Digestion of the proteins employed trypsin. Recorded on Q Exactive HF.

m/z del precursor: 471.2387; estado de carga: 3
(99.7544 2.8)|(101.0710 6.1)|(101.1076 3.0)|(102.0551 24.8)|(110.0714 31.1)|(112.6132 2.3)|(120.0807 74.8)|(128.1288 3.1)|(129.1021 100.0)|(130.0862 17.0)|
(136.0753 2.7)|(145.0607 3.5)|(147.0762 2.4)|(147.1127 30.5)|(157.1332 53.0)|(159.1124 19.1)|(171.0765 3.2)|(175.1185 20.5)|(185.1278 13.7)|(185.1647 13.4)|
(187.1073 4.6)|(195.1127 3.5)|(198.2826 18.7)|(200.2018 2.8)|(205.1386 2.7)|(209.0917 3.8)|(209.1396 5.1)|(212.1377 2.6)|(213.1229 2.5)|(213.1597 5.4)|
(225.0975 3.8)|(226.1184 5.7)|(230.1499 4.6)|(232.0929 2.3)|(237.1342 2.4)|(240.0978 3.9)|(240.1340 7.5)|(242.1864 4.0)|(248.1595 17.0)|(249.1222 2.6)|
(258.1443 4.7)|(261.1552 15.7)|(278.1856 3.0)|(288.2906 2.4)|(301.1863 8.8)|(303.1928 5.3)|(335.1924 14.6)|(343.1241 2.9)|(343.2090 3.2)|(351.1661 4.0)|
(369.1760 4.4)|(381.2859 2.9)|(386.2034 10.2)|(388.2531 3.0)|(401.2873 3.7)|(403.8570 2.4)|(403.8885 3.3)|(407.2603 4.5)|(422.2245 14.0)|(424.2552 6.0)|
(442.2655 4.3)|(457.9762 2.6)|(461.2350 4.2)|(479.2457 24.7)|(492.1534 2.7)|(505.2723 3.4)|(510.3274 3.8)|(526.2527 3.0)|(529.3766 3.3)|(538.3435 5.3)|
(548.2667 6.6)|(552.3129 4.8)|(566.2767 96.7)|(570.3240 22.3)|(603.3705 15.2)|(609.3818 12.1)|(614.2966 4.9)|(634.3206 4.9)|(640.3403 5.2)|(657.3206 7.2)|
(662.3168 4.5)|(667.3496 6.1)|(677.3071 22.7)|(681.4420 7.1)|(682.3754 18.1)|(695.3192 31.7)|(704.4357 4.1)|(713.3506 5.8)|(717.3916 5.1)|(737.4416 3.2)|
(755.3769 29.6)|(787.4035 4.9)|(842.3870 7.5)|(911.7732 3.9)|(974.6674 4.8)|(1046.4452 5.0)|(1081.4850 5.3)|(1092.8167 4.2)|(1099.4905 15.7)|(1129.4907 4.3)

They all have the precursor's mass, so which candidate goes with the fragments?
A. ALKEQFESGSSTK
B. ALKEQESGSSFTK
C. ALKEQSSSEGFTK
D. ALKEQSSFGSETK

A = ALKEQFESGSSTK. Ion matches (b and y): 14 for A, 9 for B, 8 for C and 8 for D.

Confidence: 99%
Assigned peaks: 129.1021 y_1-18, 566.2767 y_6, 120.0807 imm F, 157.1332 a_2, 695.3192 y_7, 147.1127 y_1, 102.0551 imm E, 479.2457 y_5, 677.3071 y_7-18, 570.3240 b_5, 130.0862 y_1-17, 248.1595 y_2, 1099.4905 y_10, 335.1924 y_3, 422.2245 y_4, 185.1278 b_2, 386.2034 int KEQ, 842.3870 y_8, 240.1340 int KE-18, 548.2667 y_6-18, 101.0710 imm Q, 424.2552 b_4-18, 1081.4850 y_10-18, 717.3916 b_6, 614.2966 y_11^2, 552.3129 b_5-18, 258.1443 int KE, 230.1499 y_2-18, 442.2655 b_4, 461.2350 y_5-18, 242.1864 int LK, 145.0607 int SG, 101.1076 imm K, 213.1229 b_4-17^2, 232.0929 int SGS
Likely also present: M[+15.9949]GQAHLLR/2 at m/z 471.25, with 175.1185 y_1, 401.2873 y_3, 538.3435 y_4, 609.3818 y_5, 737.4416 y_6